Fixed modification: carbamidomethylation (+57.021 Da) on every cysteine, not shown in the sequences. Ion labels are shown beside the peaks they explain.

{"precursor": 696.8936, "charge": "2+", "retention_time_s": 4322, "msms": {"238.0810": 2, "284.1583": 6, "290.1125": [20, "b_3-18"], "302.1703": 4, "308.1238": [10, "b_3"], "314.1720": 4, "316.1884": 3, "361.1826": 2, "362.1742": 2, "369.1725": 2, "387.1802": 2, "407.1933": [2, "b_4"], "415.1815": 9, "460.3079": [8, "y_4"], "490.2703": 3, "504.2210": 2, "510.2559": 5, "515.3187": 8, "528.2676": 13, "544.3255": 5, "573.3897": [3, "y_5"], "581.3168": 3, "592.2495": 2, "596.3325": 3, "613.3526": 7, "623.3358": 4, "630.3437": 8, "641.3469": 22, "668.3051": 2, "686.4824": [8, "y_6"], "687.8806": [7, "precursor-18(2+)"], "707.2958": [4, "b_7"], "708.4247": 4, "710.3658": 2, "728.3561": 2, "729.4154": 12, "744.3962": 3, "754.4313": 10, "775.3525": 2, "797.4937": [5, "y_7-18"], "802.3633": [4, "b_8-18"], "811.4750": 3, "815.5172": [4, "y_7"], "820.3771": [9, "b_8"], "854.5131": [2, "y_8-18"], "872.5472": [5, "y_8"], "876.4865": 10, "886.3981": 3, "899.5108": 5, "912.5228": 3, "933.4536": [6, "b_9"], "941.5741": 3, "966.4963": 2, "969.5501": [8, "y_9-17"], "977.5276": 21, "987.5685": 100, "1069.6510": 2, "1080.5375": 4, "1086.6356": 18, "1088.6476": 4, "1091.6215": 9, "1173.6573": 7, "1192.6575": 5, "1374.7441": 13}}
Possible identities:
- GSYVNGELLLLSK (firm, 99%)
PTMs: none | Molecular formula: C63H105N15O20 | Calculated monoisotopic mass: 1391.7660 Da | Precursor error: +4.7 ppm | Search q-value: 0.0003 | Measured neutral mass: 1391.773 Da
Probable second peptide in the scan: TVTLTFVDPTGIK, charge 2, m/z 696.39; its peaks: b_3 302.1703, y_5 515.3187, y_6 630.3437, y_9 977.5276

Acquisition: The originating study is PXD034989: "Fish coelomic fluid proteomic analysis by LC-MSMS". Cleaved with trypsin. The peptides were measured on timsTOF Pro.